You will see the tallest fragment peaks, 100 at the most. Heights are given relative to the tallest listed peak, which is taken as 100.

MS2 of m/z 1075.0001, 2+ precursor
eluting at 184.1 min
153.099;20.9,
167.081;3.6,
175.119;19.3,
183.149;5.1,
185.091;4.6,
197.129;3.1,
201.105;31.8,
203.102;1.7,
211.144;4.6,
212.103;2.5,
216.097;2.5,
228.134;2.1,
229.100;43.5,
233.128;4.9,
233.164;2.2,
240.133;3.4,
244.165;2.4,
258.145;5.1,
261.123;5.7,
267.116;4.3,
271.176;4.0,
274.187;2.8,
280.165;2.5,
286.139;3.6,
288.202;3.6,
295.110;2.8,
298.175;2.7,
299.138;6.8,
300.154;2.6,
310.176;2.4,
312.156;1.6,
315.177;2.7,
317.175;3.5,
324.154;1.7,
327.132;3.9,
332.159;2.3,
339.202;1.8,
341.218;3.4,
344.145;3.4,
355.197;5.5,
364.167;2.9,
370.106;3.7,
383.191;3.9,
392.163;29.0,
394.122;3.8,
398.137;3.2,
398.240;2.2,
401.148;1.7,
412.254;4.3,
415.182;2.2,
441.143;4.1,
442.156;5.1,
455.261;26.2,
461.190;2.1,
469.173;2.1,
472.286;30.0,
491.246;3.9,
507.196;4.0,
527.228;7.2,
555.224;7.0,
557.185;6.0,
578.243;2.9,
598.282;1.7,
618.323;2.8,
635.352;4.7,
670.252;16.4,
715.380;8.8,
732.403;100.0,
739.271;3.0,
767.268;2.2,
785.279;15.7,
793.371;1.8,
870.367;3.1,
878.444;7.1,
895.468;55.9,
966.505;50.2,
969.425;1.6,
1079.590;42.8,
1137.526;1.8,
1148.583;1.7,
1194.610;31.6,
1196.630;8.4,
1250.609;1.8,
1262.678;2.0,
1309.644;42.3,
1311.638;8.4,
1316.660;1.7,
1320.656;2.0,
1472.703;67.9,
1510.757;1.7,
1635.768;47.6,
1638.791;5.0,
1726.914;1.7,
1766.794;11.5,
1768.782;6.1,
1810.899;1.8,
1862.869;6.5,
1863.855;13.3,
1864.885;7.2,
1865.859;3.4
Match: N(+0.98)GIPMYYDDLAYPYPSIR
ID confidence: strong
Competing matches: n/a
Modified residues: deamidation on N1
Elemental formula: C100H141N21O30S
Calculated monoisotopic mass: 2147.9874 Da
Precursor error: -0.8 ppm
Matched intensity: 81%
Backbone bonds with an ion: 14 of 17
Protein match: Cytochrome-c oxidase (G4VS06)
Taxon: Schistosoma mansoni
Observed mass: 2147.986 Da
Residues the ladder does not order: N1-I3, P15-S16
Identified fragments: {"y6": 732.40, "y12": 1472.70, "y7": 895.47, "y8": 966.51, "y13": 1635.77, "int. PM": 229.10, "y9": 1079.59, "y11": 1309.64, "int. PM-CO": 201.11, "y10": 1194.61, "y4": 472.29, "int. PMY": 392.16, "y4-NH3": 455.26, "y1": 175.12, "int. PMYYD": 670.25, "int. PMYYDD": 785.28, "y15": 1863.86, "y14": 1766.79, "y6-NH3": 715.38, "y7-NH3": 878.44, "int. PMYY": 555.22, "int. YY-CO": 299.14, "int. YYDD": 557.19, "int. YP": 261.12, "a4": 355.20, "a3": 258.15, "int. IP-CO": 183.15, "int. YP-CO": 233.13, "y5": 635.35, "int. IP": 211.14, "int. PS": 185.09, "int. MY-CO": 267.12, "y2-NH3": 271.18, "b4": 383.19, "int. YY": 327.13, "int. YDD": 394.12, "y2": 288.20, "int. PS-H2O": 167.08, "b3": 286.14, "int. DDL": 344.15, "y5-NH3": 618.32, "int. MY": 295.11, "int. PSI": 298.18, "int. DLA": 300.15, "int. PSI-H2O": 280.17, "int. AYP": 332.16, "int. DDLA": 415.18}

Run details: Species of origin: Schistosoma mansoni. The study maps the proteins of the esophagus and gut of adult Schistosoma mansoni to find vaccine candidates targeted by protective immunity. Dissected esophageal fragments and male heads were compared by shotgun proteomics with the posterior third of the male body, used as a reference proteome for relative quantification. The sample: material: male head; time: adult, 45 days after mouse infection; sex: male. The protein sample was treated with trypsin for digestion.